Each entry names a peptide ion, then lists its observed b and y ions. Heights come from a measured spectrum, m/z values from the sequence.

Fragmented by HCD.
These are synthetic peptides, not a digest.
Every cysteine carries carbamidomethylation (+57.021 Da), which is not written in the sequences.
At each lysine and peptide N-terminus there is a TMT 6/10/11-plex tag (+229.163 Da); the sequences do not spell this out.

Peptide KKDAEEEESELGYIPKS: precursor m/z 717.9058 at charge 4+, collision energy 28
280.68|190 (y3^2);337.23|40 (y4^2);463.31|30 (y2);530.36|30 (b3^2);549.65|20 (b8^3);560.36|999 (y3);578.66|30 (b9^3);621.67|190 (b10^3)
659.36|150 (b11^3);673.44|90 (y4);678.37|509 (b12^3);732.73|200 (b13^3);770.42|40 (b14^3);823.96|20 (b8^2);836.51|30 (y5);867.48|20 (b9^2)
893.53|70 (y6);932.00|120 (b10^2);988.54|50 (b11^2);1017.05|320 (b12^2);1098.59|230 (b13^2);1155.13|40 (b14^2)

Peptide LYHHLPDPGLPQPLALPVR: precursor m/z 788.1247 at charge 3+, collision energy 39
175.12|120 (y1);322.19|40 (b3^2);343.25|160 (b1);371.24|90 (y3);383.25|30 (y7^2);390.72|559 (b4^2);447.26|200 (b5^2);484.32|40 (y4)
495.81|20 (y9^2);506.32|270 (b2);553.30|130 (b7^2);555.36|60 (y5);629.39|20 (y12^2);630.34|110 (b9^2);643.38|999 (b3);668.45|40 (y6)
686.88|30 (b10^2);765.50|490 (y7);780.44|370 (b4);893.52|270 (b5);990.61|569 (y9);1103.69|30 (y10);1105.60|50 (b7);1160.71|40 (y11)
1257.77|420 (y12);1372.79|20 (y13);1469.81|80 (b11)

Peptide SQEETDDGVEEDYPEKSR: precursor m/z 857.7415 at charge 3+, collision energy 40
175.12|190 (y1);262.15|70 (y2);310.21|130 (y3^2);317.20|200 (b1);374.73|20 (y4^2);423.26|240 (y5^2);445.26|210 (b2);504.79|999 (y6^2)
562.30|80 (y7^2);574.30|310 (b3);619.41|90 (y3);626.82|60 (y8^2);691.34|60 (y9^2);703.35|350 (b4);740.88|20 (y10^2);748.45|50 (y4)
769.39|200 (y11^2);804.39|120 (b5);826.90|70 (y12^2);845.50|350 (y5);884.42|10 (y13^2);919.42|290 (b6);934.94|20 (y14^2);999.46|20 (y15^2)
1008.57|370 (y6);1034.45|420 (b7);1091.47|509 (b8);1123.59|100 (y7);1190.54|120 (b9);1199.05|40 (b17^2);1252.64|90 (y8);1319.58|60 (b10)
1381.68|140 (y9);1448.62|20 (b11);1480.75|10 (y10);1537.77|50 (y11);1563.65|100 (b12);1652.80|20 (y12)

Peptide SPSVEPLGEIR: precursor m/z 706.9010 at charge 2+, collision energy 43
175.12|699 (y1);288.20|999 (y2);294.18|60 (y5^2);317.20|819 (b1);414.26|10 (b2);417.25|40 (y3);474.27|100 (y4);501.29|320 (b3)
587.35|30 (y5);600.36|350 (b4);684.40|879 (y6);729.40|719 (b5);813.45|70 (y7);826.45|50 (b6);912.51|70 (y8);939.53|50 (b7)
996.56|60 (b8);999.55|100 (y9);1096.60|390 (y10);1125.60|70 (b9)

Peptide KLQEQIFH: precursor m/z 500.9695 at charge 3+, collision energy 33
156.08|679 (y1);294.22|20 (b1^2);303.15|160 (y2);350.76|30 (b2^2);414.79|70 (b3^2);416.23|10 (y3);479.31|180 (b4^2);543.34|999 (b5^2)
599.88|749 (b6^2);673.42|340 (b7^2);1085.67|20 (b5)

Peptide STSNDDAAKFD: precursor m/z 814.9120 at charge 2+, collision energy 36
317.20|390 (b1);418.25|290 (b2);505.28|160 (b3);619.32|210 (b4);638.37|380 (y3);674.86|679 (b9^2);709.41|320 (y4);734.35|609 (b5)
748.39|250 (b10^2);780.45|629 (y5);849.38|999 (b6);895.47|539 (y6);920.42|340 (b7);991.45|310 (b8);1211.57|170 (y9);1312.62|160 (y10)

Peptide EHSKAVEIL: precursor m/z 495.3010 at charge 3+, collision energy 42
132.10|232 (y1);245.19|101 (y2);248.64|536 (b2^2);292.16|565 (b3^2);359.21|391 (b1);470.78|666 (b4^2);496.27|304 (b2);506.30|999 (b5^2)
555.84|478 (b6^2);583.30|43 (b3);620.36|434 (b7^2)

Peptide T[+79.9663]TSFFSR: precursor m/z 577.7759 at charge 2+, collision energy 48
175.12|999 (y1);262.15|210 (y2);409.22|160 (y3);411.18|50 (b1);556.29|120 (y4);643.32|160 (y5);744.37|80 (y6)